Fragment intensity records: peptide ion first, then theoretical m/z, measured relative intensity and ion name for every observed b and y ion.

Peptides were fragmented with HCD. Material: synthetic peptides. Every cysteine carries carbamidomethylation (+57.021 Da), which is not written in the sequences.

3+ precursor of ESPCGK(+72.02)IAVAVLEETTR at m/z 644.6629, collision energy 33
175.119 19 y1
217.082 11 b2
276.167 6 y2
314.135 2 b3
374.695 2 y6 2+
377.214 17 y3
506.257 41 y4
531.187 1 b5
635.299 85 y5
748.384 100 y6
847.452 51 y7
918.489 73 y8
1017.557 28 y9
1088.595 15 y10
1201.679 4 y11
1458.816 2 y13

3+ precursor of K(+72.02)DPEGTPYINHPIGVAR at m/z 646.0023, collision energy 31
175.119 16 y1
246.156 11 y2
306.695 20 y6 2+
316.150 100 b2
345.224 2 y3
375.224 7 y7 2+
399.187 1 b7 2+
402.246 11 y4
413.203 5 b3
432.246 7 y8 2+
480.719 1 b8 2+
488.788 5 y9 2+
515.330 4 y5
542.246 2 b4
570.320 3 y10 2+
599.267 4 b5
612.383 78 y6
618.846 82 y11 2+
669.370 7 y12 2+
697.881 31 y13 2+
700.315 7 b6
749.442 21 y7
762.402 15 y14 2+
767.880 3 b13 2+
810.928 60 y15 2+
863.485 27 y8
868.442 5 y16 2+
960.431 1 b8
976.569 15 y9
1139.632 5 y10
1187.558 1 b10
1236.685 48 y11
1337.732 1 y12
1394.754 6 y13
1523.797 1 y14

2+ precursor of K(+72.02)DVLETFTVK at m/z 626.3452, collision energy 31
147.113 62 y1
246.181 14 y2
298.176 15 y5 2+
316.150 100 b2
329.176 2 b5 2+
347.229 32 y3
415.219 61 b3
494.297 11 y4
528.303 4 b4
553.292 13 b9 2+
595.345 33 y5
657.345 1 b5
724.388 23 y6
758.393 3 b6
837.472 42 y7
936.540 16 y8
1006.509 6 b8
1051.567 16 y9

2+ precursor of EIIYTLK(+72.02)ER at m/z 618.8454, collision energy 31
175.119 42 y1
243.134 90 b2
304.162 16 y2
309.184 2 y4 2+
356.218 10 b3
441.240 5 y6 2+
497.782 6 y7 2+
504.278 32 y3
617.362 37 y4
718.409 68 y5
881.473 100 y6
994.557 53 y7
1062.572 1 b8

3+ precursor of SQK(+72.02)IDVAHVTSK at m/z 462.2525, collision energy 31
147.113 100 y1
216.098 9 b2
234.145 4 y2
265.153 1 b4 2+
286.164 11 y5 2+
321.682 5 y6 2+
335.193 4 y3
428.730 3 y8 2+
434.261 5 y4
476.248 1 b8 2+
485.272 6 y9 2+
571.320 23 y5
585.330 4 y10 2+
642.357 2 y6
644.325 7 b5
741.425 1 y7
743.393 1 b6
856.452 11 y8

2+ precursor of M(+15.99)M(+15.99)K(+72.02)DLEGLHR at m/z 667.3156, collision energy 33
175.119 53 y1
295.078 22 b2
312.178 41 y2
425.262 9 y3
482.283 60 y4
495.194 6 b3
520.280 13 y8 2+
593.798 9 y9 2+
610.221 12 b4
611.326 51 y5
724.410 58 y6
839.437 100 y7
852.348 3 b6
1039.553 86 y8
1186.589 4 y9

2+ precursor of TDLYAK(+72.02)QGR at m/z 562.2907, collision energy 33
175.119 7 y1
217.082 43 b2
232.140 9 y2
280.661 1 y4 2+
316.180 2 y5 2+
330.166 22 b3
360.199 16 y3
397.711 6 y6 2+
454.253 2 y7 2+
493.229 4 b4
560.315 36 y4
564.266 1 b5
631.352 100 y5
794.416 96 y6
907.500 35 y7
1022.527 7 y8

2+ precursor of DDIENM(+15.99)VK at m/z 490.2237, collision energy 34
147.113 22 y1
231.061 44 b2
246.181 16 y2
344.145 5 b3
375.197 3 y6 2+
393.217 13 y3
507.260 51 y4
587.231 1 b5
636.302 100 y5
734.266 1 b6
749.386 32 y6
864.413 2 y7

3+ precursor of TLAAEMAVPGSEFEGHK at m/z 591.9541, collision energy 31
147.113 7 y1
215.139 39 b2
284.172 4 y2
286.176 15 b3
309.156 1 y5 2+
341.193 7 y3
357.213 5 b4
445.704 1 y8 2+
470.236 5 y4
486.256 9 b5
494.230 52 y9 2+
543.764 4 y10 2+
579.283 1 y11 2+
617.296 13 b6
617.304 13 y5
644.803 1 y12 2+
688.333 7 b7
709.324 1 y13 2+
744.843 1 y14 2+
746.347 3 y6
780.362 1 y15 2+
787.402 1 b8
833.379 7 y7
890.400 14 y8
987.453 100 y9
1086.521 8 y10
1157.551 4 b12
1157.559 4 y11
1288.599 2 y12
1417.642 1 y13